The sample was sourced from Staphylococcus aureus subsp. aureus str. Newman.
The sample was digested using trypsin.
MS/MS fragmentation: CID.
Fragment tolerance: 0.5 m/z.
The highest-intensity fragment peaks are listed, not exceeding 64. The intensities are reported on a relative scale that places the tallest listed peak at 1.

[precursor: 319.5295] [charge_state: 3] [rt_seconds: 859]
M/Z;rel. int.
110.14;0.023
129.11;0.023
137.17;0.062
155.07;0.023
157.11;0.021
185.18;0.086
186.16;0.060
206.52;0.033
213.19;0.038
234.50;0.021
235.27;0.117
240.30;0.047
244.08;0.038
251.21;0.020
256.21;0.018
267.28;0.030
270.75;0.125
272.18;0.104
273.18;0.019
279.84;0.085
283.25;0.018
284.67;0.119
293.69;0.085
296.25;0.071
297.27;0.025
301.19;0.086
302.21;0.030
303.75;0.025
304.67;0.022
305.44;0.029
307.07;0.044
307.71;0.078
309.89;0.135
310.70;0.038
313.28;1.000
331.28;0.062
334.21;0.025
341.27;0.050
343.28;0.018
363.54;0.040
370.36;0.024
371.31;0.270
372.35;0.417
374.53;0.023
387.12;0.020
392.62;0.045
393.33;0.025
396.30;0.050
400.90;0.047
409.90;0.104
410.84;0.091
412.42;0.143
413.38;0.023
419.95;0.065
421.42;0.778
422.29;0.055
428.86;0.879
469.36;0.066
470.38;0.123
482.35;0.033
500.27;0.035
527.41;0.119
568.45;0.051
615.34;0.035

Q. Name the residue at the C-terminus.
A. Arginine (R).

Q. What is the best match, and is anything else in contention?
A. K(+8)GHVGVVSR(+10)
Estimated probability: 0.99

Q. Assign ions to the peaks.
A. 371.31 y3 | 470.38 y4 | 527.41 y5 | 284.67 b6-H2O++ | 235.27 b5-H2O++ | 272.18 y2 | 185.18 y1 | 293.69 b6++ | 331.28 b3 | 110.14 Imm-H